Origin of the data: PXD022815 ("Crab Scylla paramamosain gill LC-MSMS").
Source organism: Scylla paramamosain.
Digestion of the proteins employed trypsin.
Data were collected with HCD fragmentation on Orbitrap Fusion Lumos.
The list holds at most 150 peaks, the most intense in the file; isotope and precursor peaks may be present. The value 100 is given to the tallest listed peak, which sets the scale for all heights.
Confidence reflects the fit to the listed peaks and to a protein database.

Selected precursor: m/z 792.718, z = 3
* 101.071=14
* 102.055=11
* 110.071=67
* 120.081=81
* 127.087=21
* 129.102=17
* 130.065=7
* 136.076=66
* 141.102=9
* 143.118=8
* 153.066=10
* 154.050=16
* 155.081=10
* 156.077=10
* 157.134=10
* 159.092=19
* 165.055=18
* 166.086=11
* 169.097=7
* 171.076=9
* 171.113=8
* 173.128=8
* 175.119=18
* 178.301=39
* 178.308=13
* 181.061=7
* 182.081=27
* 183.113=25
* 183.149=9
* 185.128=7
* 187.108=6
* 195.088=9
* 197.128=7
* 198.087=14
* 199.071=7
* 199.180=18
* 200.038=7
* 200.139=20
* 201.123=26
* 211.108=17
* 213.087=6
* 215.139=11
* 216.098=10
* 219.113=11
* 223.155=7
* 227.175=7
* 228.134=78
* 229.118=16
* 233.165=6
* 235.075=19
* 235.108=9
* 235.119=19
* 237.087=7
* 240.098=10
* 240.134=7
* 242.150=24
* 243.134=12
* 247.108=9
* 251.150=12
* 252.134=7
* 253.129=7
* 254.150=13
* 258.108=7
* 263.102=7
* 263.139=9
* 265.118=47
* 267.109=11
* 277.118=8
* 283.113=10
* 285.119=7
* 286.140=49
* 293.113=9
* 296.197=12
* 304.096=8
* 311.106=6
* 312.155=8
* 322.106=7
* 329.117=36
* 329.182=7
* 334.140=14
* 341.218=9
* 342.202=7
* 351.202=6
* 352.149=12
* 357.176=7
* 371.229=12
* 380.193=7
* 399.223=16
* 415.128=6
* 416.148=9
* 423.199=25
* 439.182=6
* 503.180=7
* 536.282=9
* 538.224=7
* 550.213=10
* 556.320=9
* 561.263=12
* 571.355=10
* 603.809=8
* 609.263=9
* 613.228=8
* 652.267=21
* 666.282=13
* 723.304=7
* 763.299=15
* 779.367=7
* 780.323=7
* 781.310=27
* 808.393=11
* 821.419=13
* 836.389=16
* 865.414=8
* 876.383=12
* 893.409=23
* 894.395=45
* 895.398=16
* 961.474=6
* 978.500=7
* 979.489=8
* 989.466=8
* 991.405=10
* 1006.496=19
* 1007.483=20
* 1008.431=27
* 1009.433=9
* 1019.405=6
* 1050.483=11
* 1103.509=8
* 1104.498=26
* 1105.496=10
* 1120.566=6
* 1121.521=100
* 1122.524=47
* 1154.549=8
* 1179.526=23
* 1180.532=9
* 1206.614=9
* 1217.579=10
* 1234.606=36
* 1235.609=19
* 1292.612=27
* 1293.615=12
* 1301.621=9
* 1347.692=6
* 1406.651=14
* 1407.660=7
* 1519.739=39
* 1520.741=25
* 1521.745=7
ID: INIENDHGIDILGDIIQSSM[Oxidation]Y (secure, 99%)
Chemical formula: C102H162N26O37S
Calculated mass: 2375.1315 Da
Matched intensity: 44%
Bond coverage: 13 of 20
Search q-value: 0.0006
Observed mass: 2375.132 Da
Residues whose order the peaks leave open: I1-N2, E4-H7, G13-D14, I15-Q17
Peak labels:
182.08 y1 +Y
329.12 y2 +M[Oxidation]
416.15 y3 +S
503.18 y4 +S
228.13 b2 +IN
341.22 b3 +I
836.39 b7
893.41 b8 +G
1006.50 b9 +I
1121.52 b10 +D
561.26 b10++
1234.61 b11 +I
1347.69 b12 +L
1519.74 b14 +GD
265.12 y2-CH4SO
311.11 y2-H2O
352.15 y3-CH4SO
439.18 y4-CH4SO
613.23 y5-H2O
211.11 b2-NH3
876.38 b8-NH3
989.47 b9-NH3
1103.51 b10-H2O
1104.50 b10-NH3
1217.58 b11-NH3
200.14 a2
808.39 a7
865.41 a8
978.50 a9
1206.61 a11
286.14 internal GID
304.10 internal SSM[Oxidation]-H2O
322.11 internal SSM[Oxidation]
329.18 internal IQS
342.20 internal IDI
357.18 internal NIE
399.22 internal GIDI
423.20 internal DHGI
101.07 Imm-Q
102.06 Imm-E
110.07 Imm-H
136.08 Imm-Y
1105.50 b10-NH3 iso1
1122.52 b10 iso1
1235.61 b11 iso1
1520.74 b14 iso1
1521.75 b14 iso2